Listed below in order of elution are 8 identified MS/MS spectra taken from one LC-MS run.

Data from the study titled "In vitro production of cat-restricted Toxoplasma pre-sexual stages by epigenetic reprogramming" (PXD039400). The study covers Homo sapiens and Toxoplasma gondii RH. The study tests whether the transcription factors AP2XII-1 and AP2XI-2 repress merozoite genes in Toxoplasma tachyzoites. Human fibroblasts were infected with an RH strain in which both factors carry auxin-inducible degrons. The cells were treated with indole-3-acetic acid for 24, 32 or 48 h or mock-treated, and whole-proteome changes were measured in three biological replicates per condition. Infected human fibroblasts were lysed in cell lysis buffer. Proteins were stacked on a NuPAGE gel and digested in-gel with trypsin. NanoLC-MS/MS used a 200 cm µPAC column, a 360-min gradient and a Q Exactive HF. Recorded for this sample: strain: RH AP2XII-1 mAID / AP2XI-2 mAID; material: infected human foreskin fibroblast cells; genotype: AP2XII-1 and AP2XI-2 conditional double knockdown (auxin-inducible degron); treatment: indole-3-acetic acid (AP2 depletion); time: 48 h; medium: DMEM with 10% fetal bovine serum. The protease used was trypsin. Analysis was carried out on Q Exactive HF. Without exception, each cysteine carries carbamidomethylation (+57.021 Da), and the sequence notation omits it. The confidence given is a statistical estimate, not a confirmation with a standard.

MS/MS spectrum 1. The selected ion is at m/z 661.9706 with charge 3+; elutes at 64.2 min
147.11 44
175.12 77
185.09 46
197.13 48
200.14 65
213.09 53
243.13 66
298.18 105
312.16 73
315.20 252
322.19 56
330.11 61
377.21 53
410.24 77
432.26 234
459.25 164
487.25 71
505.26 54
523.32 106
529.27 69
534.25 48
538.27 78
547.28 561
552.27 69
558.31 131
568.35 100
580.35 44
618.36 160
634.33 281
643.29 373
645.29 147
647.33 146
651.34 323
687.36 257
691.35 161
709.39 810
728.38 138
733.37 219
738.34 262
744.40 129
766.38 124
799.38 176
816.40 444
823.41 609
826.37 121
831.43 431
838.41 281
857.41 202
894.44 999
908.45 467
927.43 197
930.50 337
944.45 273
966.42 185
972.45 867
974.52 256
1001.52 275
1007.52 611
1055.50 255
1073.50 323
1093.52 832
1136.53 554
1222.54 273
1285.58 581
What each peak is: y1 +R at 175.12, y2 +F at 322.19, y3 +H at 459.25, y4 +V at 558.31, y5 +E at 687.36, y6 +E at 816.40, y7 +Q at 944.45, y8 +E at 1073.50, y10 +PD at 1285.58, y10(2+) at 643.29, y6-NH3 at 799.38, y7-NH3 at 927.43, y8-H2O at 1055.50, b5-H2O at 552.27
Candidate: EPLETEPDEQEEVHFR
Confidence in the match: 99%
Elemental formula: C85H126N22O33
Theoretical neutral mass: 1982.8858 Da
Error: +2.1 ppm
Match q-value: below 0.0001
Probably co-isolated: QVSLCDLQTEK (2+, m/z 660.83): y1 at 147.11, y3 at 377.21, y4 at 505.26, y6 at 733.37, y9 at 1093.52

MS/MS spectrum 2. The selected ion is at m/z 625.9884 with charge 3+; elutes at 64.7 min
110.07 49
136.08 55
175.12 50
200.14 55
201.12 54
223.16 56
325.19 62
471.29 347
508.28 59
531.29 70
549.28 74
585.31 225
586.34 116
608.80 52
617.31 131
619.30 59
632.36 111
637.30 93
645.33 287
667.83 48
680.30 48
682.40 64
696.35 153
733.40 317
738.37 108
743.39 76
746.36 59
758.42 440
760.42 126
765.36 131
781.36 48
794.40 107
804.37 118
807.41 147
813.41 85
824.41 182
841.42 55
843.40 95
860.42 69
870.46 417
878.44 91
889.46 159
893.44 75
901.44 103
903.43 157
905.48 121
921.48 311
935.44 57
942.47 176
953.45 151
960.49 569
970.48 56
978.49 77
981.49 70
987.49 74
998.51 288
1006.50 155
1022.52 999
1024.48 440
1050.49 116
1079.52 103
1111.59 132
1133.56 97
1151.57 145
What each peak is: y1 +R at 175.12, y5 at 586.34, y6 +F at 733.40, y7 +H at 870.46, y8 +Q at 998.51, y9 +L at 1111.59, y13(2+) at 813.41, b5 at 637.30, b6 +Q at 765.36, b7 +L at 878.44, b8 +Q at 1006.50, b12(2+) at 746.36, y8-NH3 at 981.49, b5-H2O at 619.30, b7-H2O at 860.42, a2 at 223.16, int(NIP) at 325.19, H immonium at 110.07
Candidate: HIEEQQLQHFSNIPR
Confidence in the match: 99%
Elemental formula: C82H126N26O25
Theoretical neutral mass: 1874.9387 Da
Error: +2.5 ppm
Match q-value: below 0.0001
Probably co-isolated: VETYLNENLR (2+, m/z 625.82): y4 at 531.29, y5 at 645.33, y6 at 758.42, y7 at 921.48, y9 at 1151.57

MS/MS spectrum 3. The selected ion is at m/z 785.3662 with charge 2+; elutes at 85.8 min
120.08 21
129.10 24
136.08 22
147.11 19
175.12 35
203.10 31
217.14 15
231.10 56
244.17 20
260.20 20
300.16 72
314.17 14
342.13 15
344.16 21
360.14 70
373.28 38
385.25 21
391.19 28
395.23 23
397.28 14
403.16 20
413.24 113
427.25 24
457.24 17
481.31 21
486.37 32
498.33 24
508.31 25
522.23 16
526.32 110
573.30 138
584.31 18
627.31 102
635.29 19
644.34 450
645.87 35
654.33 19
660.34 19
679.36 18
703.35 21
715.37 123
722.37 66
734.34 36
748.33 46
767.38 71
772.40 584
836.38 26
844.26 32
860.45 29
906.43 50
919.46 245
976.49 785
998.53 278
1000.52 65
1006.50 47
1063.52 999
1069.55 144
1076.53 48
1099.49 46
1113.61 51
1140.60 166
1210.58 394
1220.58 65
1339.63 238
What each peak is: y1 +R at 175.12, y3 +SE at 391.19, y6 +PGV at 644.34, y7 +A at 715.37, y8 +G at 772.40, y9 +F at 919.46, y10 +G at 976.49, y11 +S at 1063.52, y12 +F at 1210.58, y13 +E at 1339.63, b2 +TE at 231.10, b3 +E at 360.14, y6-NH3 at 627.31, b3-H2O at 342.13, a2 at 203.10, F immonium at 120.08
Candidate: TEEFSGFGAPGVSER
Confidence in the match: 99%
Elemental formula: C68H100N18O25
Theoretical neutral mass: 1568.7107 Da
Error: +4.5 ppm
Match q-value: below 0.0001
Probably co-isolated: NTQIIIQEESGIPK (2+, m/z 785.43): y1 at 147.11, y2 at 244.17, b3 at 344.16, b4 at 457.24, b9 at 1069.55, y10 at 1113.61

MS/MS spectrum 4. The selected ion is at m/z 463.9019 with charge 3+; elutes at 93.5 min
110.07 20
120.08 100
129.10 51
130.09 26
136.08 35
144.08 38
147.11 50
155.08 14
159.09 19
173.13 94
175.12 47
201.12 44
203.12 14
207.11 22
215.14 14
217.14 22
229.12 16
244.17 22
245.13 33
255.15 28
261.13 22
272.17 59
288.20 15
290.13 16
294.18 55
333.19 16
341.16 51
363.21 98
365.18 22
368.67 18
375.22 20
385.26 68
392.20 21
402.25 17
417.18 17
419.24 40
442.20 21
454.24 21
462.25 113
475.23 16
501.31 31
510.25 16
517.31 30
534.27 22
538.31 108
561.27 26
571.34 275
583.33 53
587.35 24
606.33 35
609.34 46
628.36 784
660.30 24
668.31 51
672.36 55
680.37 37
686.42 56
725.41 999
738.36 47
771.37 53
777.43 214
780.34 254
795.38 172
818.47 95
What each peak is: y1 +K at 147.11, y2 +F at 294.18, y4 +PF at 538.31, y5 +A at 609.34, b8(2+) at 475.23, y1-H2O at 129.10, y1-NH3 at 130.09, F immonium at 120.08
Candidate: KDKDM(ox)FAPFFK
Confidence in the match: 90%
Elemental formula: C66H96N14O17S
Theoretical neutral mass: 1388.6799 Da
Error: +2.9 ppm
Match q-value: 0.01
Probably co-isolated: TVPGWLPR (2+, m/z 463.27): y1 at 175.12, b2 at 201.12, y2 at 272.17, y3 at 385.26, y4 at 571.34, y5 at 628.36, y6 at 725.41

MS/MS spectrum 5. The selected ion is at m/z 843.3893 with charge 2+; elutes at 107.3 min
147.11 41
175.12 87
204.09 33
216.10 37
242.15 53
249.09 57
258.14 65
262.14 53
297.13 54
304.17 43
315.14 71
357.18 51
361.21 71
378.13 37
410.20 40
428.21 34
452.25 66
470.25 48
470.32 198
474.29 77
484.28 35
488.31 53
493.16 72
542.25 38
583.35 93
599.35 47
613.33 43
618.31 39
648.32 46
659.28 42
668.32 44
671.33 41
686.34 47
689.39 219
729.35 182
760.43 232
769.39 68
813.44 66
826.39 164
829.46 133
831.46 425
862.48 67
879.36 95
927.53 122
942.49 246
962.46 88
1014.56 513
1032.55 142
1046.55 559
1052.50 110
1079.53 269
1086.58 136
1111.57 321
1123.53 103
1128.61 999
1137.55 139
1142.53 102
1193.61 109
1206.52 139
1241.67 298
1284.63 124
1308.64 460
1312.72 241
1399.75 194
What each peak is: y1 +K at 147.11, y2 +D at 262.14, y3 +V at 361.21, y4 +L at 474.29, y6 +SQ at 689.39, y7 +A at 760.43, y8 +A at 831.46, y10 +SQ at 1046.55, y11 +F at 1193.61, y12 +D at 1308.64, b2 +M(ox)T at 249.09, b3 +E at 378.13, b4 +D at 493.16, y8-H2O at 813.44, y9-NH3 at 942.49
Candidate: M(ox)TEDFSQAASQLVDK
Confidence in the match: 99%
Elemental formula: C70H112N18O28S
Theoretical neutral mass: 1684.7614 Da
Error: +1.6 ppm
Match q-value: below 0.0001
Probably co-isolated: SSISALNSSQLEPVVR (2+, m/z 843.96): y1 at 175.12, y5 at 599.35, y8 at 927.53, y9 at 1014.56, y10 at 1128.61, y12 at 1312.72, y13 at 1399.75

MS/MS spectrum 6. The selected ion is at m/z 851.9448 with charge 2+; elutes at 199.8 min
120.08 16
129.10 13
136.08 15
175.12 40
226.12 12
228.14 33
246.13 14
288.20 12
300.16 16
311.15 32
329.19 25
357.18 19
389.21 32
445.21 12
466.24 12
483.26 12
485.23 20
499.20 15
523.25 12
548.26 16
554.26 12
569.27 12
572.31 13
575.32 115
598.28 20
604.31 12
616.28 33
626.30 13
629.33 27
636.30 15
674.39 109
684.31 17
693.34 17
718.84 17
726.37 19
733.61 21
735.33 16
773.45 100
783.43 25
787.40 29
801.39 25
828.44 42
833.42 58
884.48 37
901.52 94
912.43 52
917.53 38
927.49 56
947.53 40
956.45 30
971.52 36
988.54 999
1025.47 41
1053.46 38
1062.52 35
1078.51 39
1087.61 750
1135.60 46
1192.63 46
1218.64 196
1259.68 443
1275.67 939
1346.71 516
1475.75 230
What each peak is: y1 +R at 175.12, y3 +VD at 389.21, y5 +SV at 575.32, y6 +V at 674.39, y7 +V at 773.45, y8 +Q at 901.52, y9 +S at 988.54, y10 +V at 1087.61, y11 +M at 1218.64, y12 +G at 1275.67, y13 +A at 1346.71, y14 +E at 1475.75, b3 +GAV at 228.14, b4 +E at 357.18, b6 +AG at 485.23, b7 +M at 616.28, y8-NH3 at 884.48, y9-NH3 at 971.52, y12-H2O(2+) at 629.33, b7-H2O at 598.28, b10-H2O at 912.43, int(AVE) at 300.16
Candidate: GAVEAGMVSQVVSVVDR
Confidence in the match: 99%
Elemental formula: C71H123N21O25S
Theoretical neutral mass: 1701.8720 Da
Error: +1.8 ppm
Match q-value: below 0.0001

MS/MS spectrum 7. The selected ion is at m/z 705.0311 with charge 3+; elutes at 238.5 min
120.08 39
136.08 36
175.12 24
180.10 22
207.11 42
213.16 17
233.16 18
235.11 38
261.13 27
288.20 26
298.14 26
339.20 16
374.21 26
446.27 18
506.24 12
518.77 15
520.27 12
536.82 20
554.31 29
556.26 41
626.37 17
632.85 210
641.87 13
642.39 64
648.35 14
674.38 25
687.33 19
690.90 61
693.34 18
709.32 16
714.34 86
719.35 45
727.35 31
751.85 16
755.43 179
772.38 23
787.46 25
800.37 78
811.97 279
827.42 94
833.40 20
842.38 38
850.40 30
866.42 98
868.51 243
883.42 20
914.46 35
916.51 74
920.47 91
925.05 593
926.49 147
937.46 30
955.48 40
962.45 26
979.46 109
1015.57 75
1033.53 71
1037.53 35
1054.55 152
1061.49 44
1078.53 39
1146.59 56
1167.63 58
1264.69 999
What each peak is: y1 +R at 175.12, y2 +I at 288.20, y4 +HE at 554.31, y5 +C at 714.34, y6 +L at 827.42, y7 +V at 926.49, y8 +Q at 1054.55, y9 +L at 1167.63, y10 +P at 1264.69, y10(2+) at 632.85, b2 +AY at 235.11, y8-NH3 at 1037.53, y8-H2O(2+) at 518.77, a2 at 207.11, int(VL) at 213.16, int(PLQ) at 339.20, Y immonium at 136.08
Candidate: AYAELDSVPLQVLCHEIR
Confidence in the match: 99%
Elemental formula: C93H149N25O29S
Theoretical neutral mass: 2112.0674 Da
Error: +1.9 ppm
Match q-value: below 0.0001

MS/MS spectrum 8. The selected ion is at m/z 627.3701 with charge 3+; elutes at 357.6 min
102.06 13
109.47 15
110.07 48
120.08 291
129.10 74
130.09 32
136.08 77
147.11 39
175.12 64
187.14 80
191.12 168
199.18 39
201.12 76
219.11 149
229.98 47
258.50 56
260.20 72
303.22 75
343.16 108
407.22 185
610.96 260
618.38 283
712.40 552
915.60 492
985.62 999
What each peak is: y1 +K at 147.11, y2 +L at 260.20, y9 at 985.62, b2 +FA at 219.11, y1-H2O at 129.10, y1-NH3 at 130.09, a2 at 191.12, int(VT) at 201.12, E immonium at 102.06, H immonium at 110.07, F immonium at 120.08
Candidate: FATIPDHLALIVTEVLK
Confidence in the match: 90%
Elemental formula: C89H146N20O24
Theoretical neutral mass: 1879.0819 Da
Error: +3.5 ppm
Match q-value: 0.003